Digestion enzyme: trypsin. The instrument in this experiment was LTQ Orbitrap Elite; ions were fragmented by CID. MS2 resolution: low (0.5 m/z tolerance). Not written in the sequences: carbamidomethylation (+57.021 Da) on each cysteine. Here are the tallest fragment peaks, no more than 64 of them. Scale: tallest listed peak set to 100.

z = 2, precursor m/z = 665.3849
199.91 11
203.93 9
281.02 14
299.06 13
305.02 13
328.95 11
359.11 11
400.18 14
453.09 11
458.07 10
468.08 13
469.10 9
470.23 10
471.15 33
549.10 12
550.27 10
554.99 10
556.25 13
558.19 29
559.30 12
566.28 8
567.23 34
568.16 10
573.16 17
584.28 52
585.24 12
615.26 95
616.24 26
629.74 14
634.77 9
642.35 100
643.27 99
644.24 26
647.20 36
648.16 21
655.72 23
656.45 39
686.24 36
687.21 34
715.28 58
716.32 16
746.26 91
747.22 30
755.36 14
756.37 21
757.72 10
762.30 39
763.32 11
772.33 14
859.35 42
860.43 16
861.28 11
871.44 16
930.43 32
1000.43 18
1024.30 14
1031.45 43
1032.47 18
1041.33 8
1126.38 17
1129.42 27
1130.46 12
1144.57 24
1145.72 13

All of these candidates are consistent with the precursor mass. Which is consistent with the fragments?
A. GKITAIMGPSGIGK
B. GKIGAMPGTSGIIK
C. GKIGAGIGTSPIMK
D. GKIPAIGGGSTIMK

A, that is, GKITAIMGPSGIGK.

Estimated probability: 0.99
Fragment ions: y(2) 203.93, b(3)-18 281.02, b(3) 299.06, b(4) 400.18, b(5)-18 453.09, b(5) 471.15, a(6) 556.25, y(6) 558.19, y(6) 13C 559.30, b(6)-18 566.28, b(6)-17 567.23, b(6)-17 13C 568.16, b(6) 584.28, b(6) 13C 585.24, y(7) 615.26, y(7) 13C 616.24, precursor-18^2 656.45, b(7) 715.28, b(7) 13C 716.32, y(8) 746.26, y(8) 13C 747.22, b(8)-17 755.36, b(8) 772.33, y(9) 859.35, y(9) 13C 860.43, y(10) 930.43, y(11) 1031.45, y(11) 13C 1032.47, y(12) 1144.57, y(12) 13C 1145.72